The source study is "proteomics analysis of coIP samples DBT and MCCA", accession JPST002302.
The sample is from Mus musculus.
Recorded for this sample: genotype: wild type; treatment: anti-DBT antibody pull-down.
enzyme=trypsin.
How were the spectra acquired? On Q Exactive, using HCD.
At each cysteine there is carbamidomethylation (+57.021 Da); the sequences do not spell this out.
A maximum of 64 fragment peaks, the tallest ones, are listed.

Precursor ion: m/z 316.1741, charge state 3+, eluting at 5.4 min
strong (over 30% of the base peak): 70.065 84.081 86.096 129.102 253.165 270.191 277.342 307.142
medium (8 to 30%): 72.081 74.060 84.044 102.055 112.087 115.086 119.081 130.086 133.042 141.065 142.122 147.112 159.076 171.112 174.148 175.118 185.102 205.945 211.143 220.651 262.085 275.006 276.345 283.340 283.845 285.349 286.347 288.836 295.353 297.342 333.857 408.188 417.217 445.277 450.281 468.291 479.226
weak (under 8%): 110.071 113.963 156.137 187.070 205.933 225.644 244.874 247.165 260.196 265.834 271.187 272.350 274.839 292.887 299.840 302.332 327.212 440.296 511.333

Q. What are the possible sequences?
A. LRPTATCK - 0.99

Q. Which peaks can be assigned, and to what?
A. 147.112: y1, 74.060: y1^2, 307.142: y2, 408.188: y3, 479.226: y4, 417.217: y7^2, 270.191: b2, 468.291: b4, 129.102: y1-H2O, 130.086: y1-NH3, 253.165: b2-NH3, 175.118: b3-H2O^2, 450.281: b4-H2O, 225.644: b4-H2O^2, 440.296: a4, 262.085: int(TC), 70.065: Imm-P, 84.081: Imm-K-NH3, 86.096: Imm-L/I, 112.087: Imm-R-NH3, 133.042: Imm-C(cam)

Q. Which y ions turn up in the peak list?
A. y1, y2, y3, y4 and y7.

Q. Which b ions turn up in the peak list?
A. b2 and b4.

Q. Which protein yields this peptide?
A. Titin (Ttn, A2ASS6), residues 8889 to 8896.